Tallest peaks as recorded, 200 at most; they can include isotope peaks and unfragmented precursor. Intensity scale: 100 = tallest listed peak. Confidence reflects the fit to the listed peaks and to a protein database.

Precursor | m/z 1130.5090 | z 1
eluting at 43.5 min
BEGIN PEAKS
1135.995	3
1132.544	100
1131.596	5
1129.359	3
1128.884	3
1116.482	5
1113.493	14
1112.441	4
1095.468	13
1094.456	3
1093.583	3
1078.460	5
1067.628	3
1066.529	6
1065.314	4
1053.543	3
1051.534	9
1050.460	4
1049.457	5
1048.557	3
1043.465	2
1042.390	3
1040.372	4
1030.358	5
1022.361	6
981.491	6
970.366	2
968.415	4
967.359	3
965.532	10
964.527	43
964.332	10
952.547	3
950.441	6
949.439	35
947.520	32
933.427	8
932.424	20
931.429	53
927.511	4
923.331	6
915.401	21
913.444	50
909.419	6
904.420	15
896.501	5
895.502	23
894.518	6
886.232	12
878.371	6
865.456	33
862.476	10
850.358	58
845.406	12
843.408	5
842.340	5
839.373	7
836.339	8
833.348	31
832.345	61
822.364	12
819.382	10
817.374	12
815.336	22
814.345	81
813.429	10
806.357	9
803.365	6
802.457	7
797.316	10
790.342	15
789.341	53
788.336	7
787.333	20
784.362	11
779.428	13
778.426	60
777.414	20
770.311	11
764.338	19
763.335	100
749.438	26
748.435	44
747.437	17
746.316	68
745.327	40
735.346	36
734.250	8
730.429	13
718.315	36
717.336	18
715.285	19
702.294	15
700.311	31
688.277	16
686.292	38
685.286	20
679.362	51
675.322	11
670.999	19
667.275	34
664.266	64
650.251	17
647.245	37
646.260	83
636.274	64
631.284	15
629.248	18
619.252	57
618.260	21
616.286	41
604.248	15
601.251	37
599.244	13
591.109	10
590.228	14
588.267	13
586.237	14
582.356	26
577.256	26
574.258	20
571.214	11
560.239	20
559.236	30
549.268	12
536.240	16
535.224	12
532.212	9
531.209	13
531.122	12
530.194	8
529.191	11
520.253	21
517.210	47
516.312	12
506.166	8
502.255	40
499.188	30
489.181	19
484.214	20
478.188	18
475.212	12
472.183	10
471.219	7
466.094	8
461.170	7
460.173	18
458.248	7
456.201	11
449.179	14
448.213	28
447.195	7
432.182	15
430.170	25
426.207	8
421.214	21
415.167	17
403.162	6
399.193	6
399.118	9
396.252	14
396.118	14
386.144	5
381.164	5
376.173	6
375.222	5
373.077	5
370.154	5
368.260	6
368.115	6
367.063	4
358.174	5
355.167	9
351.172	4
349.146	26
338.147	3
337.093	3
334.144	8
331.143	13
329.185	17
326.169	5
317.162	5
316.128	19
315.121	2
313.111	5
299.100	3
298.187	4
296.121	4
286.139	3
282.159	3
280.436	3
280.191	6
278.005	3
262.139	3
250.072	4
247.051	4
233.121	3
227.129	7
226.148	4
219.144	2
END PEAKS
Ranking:
1. WENSFVSVY 0.99
Chemical formula: C54H71N11O16 | Monoisotopic mass: 1129.5080 Da | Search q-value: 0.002 | Protein's organism: Homo sapiens | Order taken from the database: W1-E2
Assigned peaks: b(2) 316.13; b(3) 430.17; b(4) 517.21; b(5) 664.27; b(6) 763.34; b(7) 850.36; b(8) 949.44; b(4)-H2O 499.19; b(5)-H2O 646.26; b(5)-NH3 647.25; b(6)-H2O 745.33; b(6)-NH3 746.32; b(7)-H2O 832.35; b(8)-H2O 931.43; a(5) 636.27; a(6) 735.35; a(7) 822.36; prec-NH3 1113.49; int(NSF-H2O) 331.14; int(NSF) 349.15; int(NSFV) 448.21; int(ENSF) 478.19; b(6)+i 764.34; b(7)-H2O+i 833.35; b(8)-H2O+i 932.42; b(8)-H2O+2i 933.43; b(8)+i 950.44

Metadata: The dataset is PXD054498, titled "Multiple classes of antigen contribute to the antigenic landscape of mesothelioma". The sample comes from Homo sapiens. Experimental condition: material: pleural effusion cells; clinical group: epithelioid malignant pleural mesothelioma; extract: HLA class I peptides (W6/32 immunoprecipitation). Measurement was carried out with no protease digestion. MS/MS acquired on Bruker Daltonics timsTOF series.